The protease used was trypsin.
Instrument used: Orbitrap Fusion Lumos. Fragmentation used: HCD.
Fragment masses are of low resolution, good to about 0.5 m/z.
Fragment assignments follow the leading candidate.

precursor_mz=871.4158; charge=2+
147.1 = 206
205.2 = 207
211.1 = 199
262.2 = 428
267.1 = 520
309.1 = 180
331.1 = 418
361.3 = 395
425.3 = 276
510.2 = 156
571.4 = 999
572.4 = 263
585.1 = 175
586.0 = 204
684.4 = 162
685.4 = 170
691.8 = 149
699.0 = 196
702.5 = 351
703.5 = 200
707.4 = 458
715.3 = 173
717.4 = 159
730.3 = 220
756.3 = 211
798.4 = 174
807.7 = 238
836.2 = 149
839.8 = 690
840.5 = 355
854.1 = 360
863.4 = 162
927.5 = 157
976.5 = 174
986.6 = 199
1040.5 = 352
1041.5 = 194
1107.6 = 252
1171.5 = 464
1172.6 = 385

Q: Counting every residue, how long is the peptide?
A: Its length is 15 residues.

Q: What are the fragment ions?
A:
ion	m/z
y1	147.1
y2	262.2
y3	361.3
y5	571.4
y6	702.5
y9	986.6
b2	267.1
b4	510.2
b6	756.3
b8	927.5
b9	1040.5
b10	1171.5
y6-H2O	684.4
y6-NH3	685.4
b14²⁺ or y7-NH3	798.4
y5 M+1	572.4
y6 M+1	703.5
b9 M+1	1041.5
b10 M+1	1172.6

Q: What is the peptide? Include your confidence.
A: HEQDM(+15.99)VNGIMPIVDK (near certain)